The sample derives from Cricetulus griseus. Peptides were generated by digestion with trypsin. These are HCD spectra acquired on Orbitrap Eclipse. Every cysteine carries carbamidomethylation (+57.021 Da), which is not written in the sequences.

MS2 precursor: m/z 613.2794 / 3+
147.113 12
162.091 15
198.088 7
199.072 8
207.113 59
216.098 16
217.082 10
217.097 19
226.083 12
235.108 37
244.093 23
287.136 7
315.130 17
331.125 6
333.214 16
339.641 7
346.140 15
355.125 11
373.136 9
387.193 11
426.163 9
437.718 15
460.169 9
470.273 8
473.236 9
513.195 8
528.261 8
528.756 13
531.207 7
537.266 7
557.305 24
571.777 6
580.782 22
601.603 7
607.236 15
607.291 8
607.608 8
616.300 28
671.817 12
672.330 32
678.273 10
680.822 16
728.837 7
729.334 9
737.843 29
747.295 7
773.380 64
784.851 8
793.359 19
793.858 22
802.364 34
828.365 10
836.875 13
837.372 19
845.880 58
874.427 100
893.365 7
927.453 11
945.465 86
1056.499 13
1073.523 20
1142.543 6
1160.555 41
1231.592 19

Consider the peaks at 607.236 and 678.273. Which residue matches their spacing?
Spacing 71.037 -> alanine (A), residue mass 71.037.

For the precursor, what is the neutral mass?
Neutral mass: 1836.816 Da; formula: (m/z − 1.00728) × 3.

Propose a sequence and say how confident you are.
FSENEASQATTDSHSVK, 0.99

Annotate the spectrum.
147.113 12 y_1
162.091 15 ?
198.088 7 SQ-H2O internal
199.072 8 SE-H2O internal
207.113 59 a_2
216.098 16 SQ internal
217.082 10 SE internal
217.097 19 b_2-H2O
226.083 12 EN-H2O internal
235.108 37 b_2
244.093 23 EN internal
287.136 7 ASQ internal
315.130 17 NEA internal
331.125 6 SEN internal
333.214 16 y_3
339.641 7 ?
346.140 15 b_3-H2O
355.125 11 ENE-H2O internal
373.136 9 ENE internal
387.193 11 y_7^2
426.163 9 ?
437.718 15 y_8^2
460.169 9 SENE internal
470.273 8 y_4
473.236 9 y_9^2
513.195 8 ?
528.261 8 y_10-H2O^2
528.756 13 y_10-NH3^2
531.207 7 ?
537.266 7 y_10^2
557.305 24 y_5
571.777 6 y_11-H2O^2
580.782 22 y_11^2
601.603 7 ?
607.236 15 b_5
607.291 8 y_12-H2O^2
607.608 8 precursor-NH3^3
616.300 28 y_12^2
671.817 12 y_13-H2O^2
672.330 32 y_6
678.273 10 b_6
680.822 16 y_13^2
728.837 7 y_14-H2O^2
729.334 9 y_14-NH3^2
737.843 29 y_14^2
747.295 7 b_7-H2O
773.380 64 y_7
784.851 8 ?
793.359 19 y_15-H2O^2
793.858 22 y_15-NH3^2
802.364 34 y_15^2
828.365 10 ?
836.875 13 y_16-H2O^2
837.372 19 y_16-H2O^2 13C
845.880 58 y_16^2
874.427 100 y_8
893.365 7 b_8
927.453 11 y_9-H2O
945.465 86 y_9
1056.499 13 y_10-NH3
1073.523 20 y_10
1142.543 6 y_11-H2O
1160.555 41 y_11
1231.592 19 y_12

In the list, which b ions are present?
b2, b5, b6 and b8.

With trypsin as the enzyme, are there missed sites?
Zero.

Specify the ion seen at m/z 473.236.
m/z 473.236 corresponds to y_9^2, i.e. the last 9 residues (ATTDSHSVK), charge 2+.

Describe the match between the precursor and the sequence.
The error is +2.0 ppm, given a calculated m/z of 613.2781.